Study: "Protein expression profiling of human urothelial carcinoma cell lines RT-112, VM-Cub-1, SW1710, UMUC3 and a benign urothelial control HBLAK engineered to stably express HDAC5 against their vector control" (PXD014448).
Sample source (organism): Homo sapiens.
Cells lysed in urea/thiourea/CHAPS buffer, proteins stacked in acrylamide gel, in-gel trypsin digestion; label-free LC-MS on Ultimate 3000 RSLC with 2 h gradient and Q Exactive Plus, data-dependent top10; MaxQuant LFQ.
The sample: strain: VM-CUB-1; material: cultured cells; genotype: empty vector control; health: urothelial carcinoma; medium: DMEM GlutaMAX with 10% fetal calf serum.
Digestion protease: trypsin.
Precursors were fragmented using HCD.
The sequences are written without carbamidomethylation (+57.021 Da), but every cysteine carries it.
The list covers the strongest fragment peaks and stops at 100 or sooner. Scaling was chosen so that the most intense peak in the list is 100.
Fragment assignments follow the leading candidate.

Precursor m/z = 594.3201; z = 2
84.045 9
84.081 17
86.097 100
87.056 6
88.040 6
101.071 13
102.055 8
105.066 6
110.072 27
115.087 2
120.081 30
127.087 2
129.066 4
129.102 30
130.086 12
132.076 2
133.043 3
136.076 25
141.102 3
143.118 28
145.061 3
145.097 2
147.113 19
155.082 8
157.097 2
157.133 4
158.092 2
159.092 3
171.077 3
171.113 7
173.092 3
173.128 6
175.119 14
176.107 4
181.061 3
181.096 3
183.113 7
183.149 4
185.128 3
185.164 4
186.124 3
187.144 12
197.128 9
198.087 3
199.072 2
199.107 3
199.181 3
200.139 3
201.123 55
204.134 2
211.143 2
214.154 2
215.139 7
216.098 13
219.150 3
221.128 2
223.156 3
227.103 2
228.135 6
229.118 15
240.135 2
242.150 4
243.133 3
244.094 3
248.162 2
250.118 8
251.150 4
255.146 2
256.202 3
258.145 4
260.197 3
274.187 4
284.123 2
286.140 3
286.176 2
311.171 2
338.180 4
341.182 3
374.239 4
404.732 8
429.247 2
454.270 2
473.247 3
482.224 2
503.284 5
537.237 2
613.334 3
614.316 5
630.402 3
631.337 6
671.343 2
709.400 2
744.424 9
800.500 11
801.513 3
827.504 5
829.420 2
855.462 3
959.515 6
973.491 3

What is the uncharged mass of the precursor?
1186.626 Da [(m/z − 1.00728) × 2].

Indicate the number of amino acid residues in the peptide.
The peptide is 10 residues long.

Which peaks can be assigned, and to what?
84.05 = imm E-H2O, 84.08 = imm K-NH3, 86.10 = imm L/I, 87.06 = imm N, 88.04 = a1, 101.07 = imm Q, 102.06 = imm E, 129.10 = y1-H2O, 130.09 = y1-NH3, 147.11 = y1, 201.12 = a2, 229.12 = b2, 260.20 = y2, 374.24 = y3, 503.28 = y4, 613.33 = y5-H2O, 614.32 = y5-NH3, 631.34 = y5, 744.42 = y6, 855.46 = y7-NH3, 959.52 = y8

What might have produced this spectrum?
1. DLSQLQENLK | very strong, 99%

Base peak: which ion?
It is imm L/I at m/z 86.097: the immonium ion of leucine or isoleucine.

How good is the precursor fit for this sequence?
Error +5.3 ppm vs. calculated m/z 594.3170.

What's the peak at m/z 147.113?
At m/z 147.113: y1, corresponding to the last residue (K), charge 1+.